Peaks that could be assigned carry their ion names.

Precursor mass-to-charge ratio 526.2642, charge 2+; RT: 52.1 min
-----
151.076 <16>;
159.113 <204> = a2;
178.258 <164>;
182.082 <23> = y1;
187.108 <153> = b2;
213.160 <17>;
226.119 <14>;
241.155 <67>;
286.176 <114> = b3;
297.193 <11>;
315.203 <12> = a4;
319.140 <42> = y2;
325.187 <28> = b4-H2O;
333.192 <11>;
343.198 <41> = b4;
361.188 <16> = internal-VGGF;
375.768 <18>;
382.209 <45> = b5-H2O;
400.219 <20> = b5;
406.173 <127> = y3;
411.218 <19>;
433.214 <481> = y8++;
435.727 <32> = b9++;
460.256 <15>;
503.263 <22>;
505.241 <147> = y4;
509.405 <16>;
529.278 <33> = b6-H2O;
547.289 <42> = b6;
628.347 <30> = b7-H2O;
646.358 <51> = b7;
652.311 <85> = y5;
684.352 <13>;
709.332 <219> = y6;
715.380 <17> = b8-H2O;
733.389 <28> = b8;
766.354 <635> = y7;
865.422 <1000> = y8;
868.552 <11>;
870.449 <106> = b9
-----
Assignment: SVVGGFVSHY, 99%
Modified residues: none; Matched intensity: 90%; Bonds covered: 8 of 9; Source protein: Unconventional myosin-VI (MYO6, Q9UM54); Residues: 219-228; Protein's organism: Homo sapiens; Stretches of unproven order: S1-V2

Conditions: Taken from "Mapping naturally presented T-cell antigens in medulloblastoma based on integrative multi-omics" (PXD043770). Sampled organism(s): Homo sapiens. Sample details: material: brain tumor tissue; clinical group: medulloblastoma; extract: HLA class I immunoprecipitation (W6/32). Enzyme field: none; sample not digested. Instrument = Orbitrap Fusion Lumos; fragmentation = CID.